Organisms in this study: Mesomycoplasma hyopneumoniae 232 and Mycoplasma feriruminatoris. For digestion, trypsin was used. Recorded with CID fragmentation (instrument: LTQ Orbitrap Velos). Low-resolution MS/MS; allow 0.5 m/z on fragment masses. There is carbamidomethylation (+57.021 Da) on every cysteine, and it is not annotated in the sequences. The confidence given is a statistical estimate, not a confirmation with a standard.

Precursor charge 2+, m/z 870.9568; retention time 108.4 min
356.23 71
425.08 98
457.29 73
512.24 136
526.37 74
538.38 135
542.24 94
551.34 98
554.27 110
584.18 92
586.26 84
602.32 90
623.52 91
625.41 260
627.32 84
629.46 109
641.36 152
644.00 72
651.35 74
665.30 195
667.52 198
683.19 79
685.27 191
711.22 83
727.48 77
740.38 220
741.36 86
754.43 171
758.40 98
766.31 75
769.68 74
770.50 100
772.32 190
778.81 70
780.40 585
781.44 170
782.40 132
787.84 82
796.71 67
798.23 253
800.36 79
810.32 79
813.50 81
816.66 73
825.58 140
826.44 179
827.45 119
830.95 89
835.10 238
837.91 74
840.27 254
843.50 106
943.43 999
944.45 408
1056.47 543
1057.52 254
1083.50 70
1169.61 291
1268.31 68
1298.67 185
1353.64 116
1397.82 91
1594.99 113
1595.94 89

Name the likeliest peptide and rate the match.
ETLVEILYDNYQIK [confident]

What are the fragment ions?
943.43 y(7), 780.40 y(6), 1056.47 y(8), 944.45 y(7) M+1, 1169.61 y(9), 1057.52 y(8) M+1, 665.30 y(5), 685.27 b(6), 1298.67 y(10), 781.44 y(6) M+1, 1353.64 b(11), 554.27 b(5)-H2O, 551.34 y(4), 1397.82 y(11)